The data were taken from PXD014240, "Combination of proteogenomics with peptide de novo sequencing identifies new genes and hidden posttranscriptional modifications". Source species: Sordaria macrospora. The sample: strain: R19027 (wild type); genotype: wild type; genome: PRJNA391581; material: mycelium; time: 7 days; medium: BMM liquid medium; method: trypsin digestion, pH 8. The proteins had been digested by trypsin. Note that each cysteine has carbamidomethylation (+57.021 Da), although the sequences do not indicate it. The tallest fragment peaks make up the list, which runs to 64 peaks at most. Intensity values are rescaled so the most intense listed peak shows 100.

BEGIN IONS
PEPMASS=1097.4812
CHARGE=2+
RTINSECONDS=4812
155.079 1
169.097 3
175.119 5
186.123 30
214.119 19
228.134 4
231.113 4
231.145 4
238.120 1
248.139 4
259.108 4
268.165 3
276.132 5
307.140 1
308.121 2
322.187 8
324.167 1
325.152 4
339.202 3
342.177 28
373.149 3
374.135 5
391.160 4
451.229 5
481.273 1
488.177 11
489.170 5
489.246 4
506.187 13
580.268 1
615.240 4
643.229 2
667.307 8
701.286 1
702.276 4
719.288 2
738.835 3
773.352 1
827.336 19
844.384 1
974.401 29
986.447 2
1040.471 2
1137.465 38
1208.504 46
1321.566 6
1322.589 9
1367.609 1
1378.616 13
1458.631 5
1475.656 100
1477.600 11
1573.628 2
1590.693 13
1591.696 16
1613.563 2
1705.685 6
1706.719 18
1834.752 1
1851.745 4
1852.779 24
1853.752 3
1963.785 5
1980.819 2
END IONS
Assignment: NVQFDDPGLAYFCSEEFR (prob. 0.99)
Modified residues: only the fixed ones; Backbone bonds with an ion: 17 of 17; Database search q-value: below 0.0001; Residues whose order the peaks leave open: none
Ion assignments:
y1 +R 175.119
y2 +F 322.187
y3 +E 451.229
y4 +E 580.268
y5 +S 667.307
y6 +C 827.336
y7 +F 974.401
y8 +Y 1137.465
y9 +A 1208.504
y10 +L 1321.566
y11 +G 1378.616
y12 +P 1475.656
y13 +D 1590.693
y14 +D 1705.685
y15 +F 1852.779
y16 +Q 1980.819
y17++ +V 1040.471
b2 +NV 214.119
b3 +Q 342.177
b4 +F 489.246
b6 +DD 719.288
b9 +PGL 986.447
b12 +AYF 1367.609
y12-NH3 1458.631
y15-H2O 1834.752
y16-NH3 1963.785
b3-H2O 324.167
b3-NH3 325.152
b6-H2O 701.286
b6-NH3 702.276
a2 186.123
int VQ 228.134
int QF-CO 248.139
int PGL 268.165
int QF 276.132
int PGLA 339.202
int QFD 391.160
int QFDD 506.187
y13 M+1 1591.696